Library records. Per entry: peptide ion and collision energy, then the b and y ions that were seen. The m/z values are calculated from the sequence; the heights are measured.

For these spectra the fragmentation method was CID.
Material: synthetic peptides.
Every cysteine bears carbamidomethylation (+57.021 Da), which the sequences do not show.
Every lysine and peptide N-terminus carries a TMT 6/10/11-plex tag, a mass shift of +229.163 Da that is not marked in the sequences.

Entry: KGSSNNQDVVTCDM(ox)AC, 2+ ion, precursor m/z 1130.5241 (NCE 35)
587.428 7.7 = b1
645.346 23.1 = b8++
672.179 2.6 = y5
694.880 10.3 = b9++
744.415 23.1 = b10++
773.226 15.4 = y6
794.938 5.1 = b11++
872.295 5.1 = y7
874.954 5.1 = b12++
932.557 100.0 = b5
971.363 5.1 = y8
1005.985 28.2 = b14++
1041.503 41.0 = b15++
1046.599 5.1 = b6
1174.658 10.3 = b7
1289.685 35.9 = b8
1388.753 30.8 = b9
1487.822 43.6 = b10
1588.870 5.1 = b11

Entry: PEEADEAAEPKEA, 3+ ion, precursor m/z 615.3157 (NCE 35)
337.208 39.2 = y4++
401.729 7.2 = y5++
437.248 4.1 = y6++
456.266 2.1 = b2
472.766 1.0 = y7++
537.287 2.1 = y8++
576.355 6.2 = y3
585.308 15.5 = b3
594.801 9.3 = y9++
656.345 6.2 = b4
673.408 100.0 = y4
759.362 1.0 = y12++
802.451 17.5 = y5
813.425 8.2 = b11++
873.488 4.1 = y6
971.452 18.6 = b7
1042.489 6.2 = b8
1171.532 13.4 = b9

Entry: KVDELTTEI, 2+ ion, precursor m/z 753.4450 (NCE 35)
362.192 1.0 = y3
463.240 2.0 = y4
465.787 12.0 = b4++
522.329 16.0 = b5++
572.853 27.0 = b6++
576.324 1.0 = y5
587.428 5.0 = b1
623.376 30.0 = b7++
686.497 3.0 = b2
687.898 100.0 = b8++
705.367 11.0 = y6
801.523 12.0 = b3
820.393 1.0 = y7
930.566 3.0 = b4
1043.650 8.0 = b5
1144.698 5.0 = b6
1245.745 1.0 = b7

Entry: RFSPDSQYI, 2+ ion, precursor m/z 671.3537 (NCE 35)
295.165 7.0 = y2
386.271 3.0 = b1
416.729 100.0 = b5++
460.245 3.0 = b6++
510.256 16.0 = y4
524.275 53.0 = b7++
533.340 3.0 = b2
605.806 74.0 = b8++
620.372 7.0 = b3
625.283 1.0 = y5
722.336 4.0 = y6
809.368 2.0 = y7
832.451 23.0 = b5
919.484 3.0 = b6
1047.542 17.0 = b7
1210.605 2.0 = b8

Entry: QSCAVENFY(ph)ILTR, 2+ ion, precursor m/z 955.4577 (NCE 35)
276.167 4.0 = y2
358.229 52.0 = b1
389.251 18.0 = y3
445.261 18.0 = b2
446.720 2.0 = y6++
502.335 13.0 = y4
503.742 7.0 = y7++
568.263 1.0 = y8++
605.291 30.0 = b3
617.797 5.0 = y9++
653.316 3.0 = y10++
676.329 58.0 = b4
733.331 5.0 = y11++
745.364 18.0 = y5
775.397 100.0 = b5
776.847 27.0 = y12++
892.433 72.0 = y6
904.440 98.0 = b6
1006.476 54.0 = y7
1018.482 26.0 = b7
1135.518 31.0 = y8
1165.551 28.0 = b8
1234.587 24.0 = y9
1305.624 24.0 = y10
1408.581 21.0 = b9
1465.655 10.0 = y11
1521.665 13.0 = b10
1552.687 35.0 = y12
1634.749 9.0 = b11
1735.796 13.0 = b12